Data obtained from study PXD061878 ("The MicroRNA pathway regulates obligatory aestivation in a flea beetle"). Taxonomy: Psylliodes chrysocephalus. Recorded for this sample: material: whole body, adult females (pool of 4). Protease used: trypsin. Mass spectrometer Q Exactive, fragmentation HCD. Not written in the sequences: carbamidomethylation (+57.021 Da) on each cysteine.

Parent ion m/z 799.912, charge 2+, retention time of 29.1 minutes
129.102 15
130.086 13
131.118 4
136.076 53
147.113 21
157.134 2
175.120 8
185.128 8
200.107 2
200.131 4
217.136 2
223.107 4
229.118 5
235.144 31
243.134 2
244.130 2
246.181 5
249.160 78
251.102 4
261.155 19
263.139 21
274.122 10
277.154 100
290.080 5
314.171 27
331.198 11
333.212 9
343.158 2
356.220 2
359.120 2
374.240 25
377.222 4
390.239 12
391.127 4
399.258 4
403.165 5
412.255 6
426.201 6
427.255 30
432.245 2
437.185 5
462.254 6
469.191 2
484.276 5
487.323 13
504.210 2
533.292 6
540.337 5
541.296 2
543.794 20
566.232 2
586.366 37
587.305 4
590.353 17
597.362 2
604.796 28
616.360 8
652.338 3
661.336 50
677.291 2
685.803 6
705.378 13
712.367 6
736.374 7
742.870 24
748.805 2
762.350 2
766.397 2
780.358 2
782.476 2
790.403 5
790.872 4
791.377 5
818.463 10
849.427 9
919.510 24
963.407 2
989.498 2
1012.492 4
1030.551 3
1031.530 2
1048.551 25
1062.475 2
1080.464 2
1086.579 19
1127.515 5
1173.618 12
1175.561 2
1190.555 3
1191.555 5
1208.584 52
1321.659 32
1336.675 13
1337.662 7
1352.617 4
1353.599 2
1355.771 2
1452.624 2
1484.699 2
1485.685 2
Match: IYICETIDKESVK as its M+1 isotope
Confidence: 0.90
Order taken from the database: none
Matched peaks:
- 129.102: y1-H2O
- 130.086: y1-NH3
- 136.076: Y immonium
- 147.113: y1
- 229.118: int ID
- 244.130: int DK
- 246.181: y2
- 249.160: a2
- 274.122: int IC
- 277.154: b2
- 290.080: int CE
- 333.212: y3
- 390.239: b3
- 391.127: int CET
- 403.165: int ICE
- 437.185: int YIC
- 462.254: y4
- 504.210: int ICET
- 566.232: int YICE
- 590.353: y5
- 604.796: y10++
- 652.338: y11-H2O++
- 661.336: y11++
- 705.378: y6
- 742.870: y12++
- 762.350: b6-H2O
- 780.358: b6
- 790.403: precursor-H2O++
- 818.463: y7
- 919.510: y8
- 1030.551: y9-H2O
- 1031.530: y9-NH3
- 1048.551: y9
- 1191.555: y10-NH3
- 1208.584: y10
- 1321.659: y11
Likely also present: YVYSPNQTITTPSK, charge 2, m/z 799.91; its peaks: b2 263.139, y3 331.198, b3 426.201, y4 432.245, y5 533.292, y10 1086.579, y11 1173.618, y12 1336.675